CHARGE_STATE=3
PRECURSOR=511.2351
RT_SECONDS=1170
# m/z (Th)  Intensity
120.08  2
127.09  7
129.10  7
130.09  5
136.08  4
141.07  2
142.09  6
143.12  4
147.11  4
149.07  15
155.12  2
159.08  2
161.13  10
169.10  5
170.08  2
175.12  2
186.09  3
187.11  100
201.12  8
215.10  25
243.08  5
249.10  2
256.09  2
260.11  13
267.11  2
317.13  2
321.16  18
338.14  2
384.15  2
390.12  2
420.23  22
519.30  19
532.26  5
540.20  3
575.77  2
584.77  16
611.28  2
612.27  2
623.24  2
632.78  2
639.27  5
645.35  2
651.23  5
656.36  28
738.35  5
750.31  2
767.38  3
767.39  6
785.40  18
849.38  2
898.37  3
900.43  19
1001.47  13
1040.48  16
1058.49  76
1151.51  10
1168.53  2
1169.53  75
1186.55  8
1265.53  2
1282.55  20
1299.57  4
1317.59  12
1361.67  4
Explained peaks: 147.11 = y1 +K, 321.16 = y2 +C[+71.0371], 420.23 = y3 +V, 519.30 = y4 +V, 656.36 = y5 +H, 785.40 = y6 +E, 900.43 = y7 +D, 1001.47 = y8 +T, 1058.49 = y9 +G, 1186.55 = y10 +Q, 1317.59 = y11 +M, 215.10 = b2 +DV, 129.10 = y1-H2O, 130.09 = y1-NH3, 767.38 = y6-H2O, 1040.48 = y9-H2O, 1168.53 = y10-H2O, 1169.53 = y10-NH3, 584.77 = y10-H2O 2+, 1299.57 = y11-H2O, 187.11 = a2, 141.07 = int(GT-H2O), 159.08 = int(GT), 186.09 = int(QG), 249.10 = int(EH-H2O), 260.11 = int(MQ), 267.11 = int(EH), 317.13 = int(MQG)
Interpretation: DVMQGTDEHVVC[+71.0371]K
Reliability: likely, 75%
Runners-up: none of these - unlikely, 25%

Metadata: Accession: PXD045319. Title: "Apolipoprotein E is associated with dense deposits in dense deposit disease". This one is from Homo sapiens. The sample: material: laser-microdissected glomeruli (FFPE kidney biopsy). Proteins were subjected to digestion with trypsin.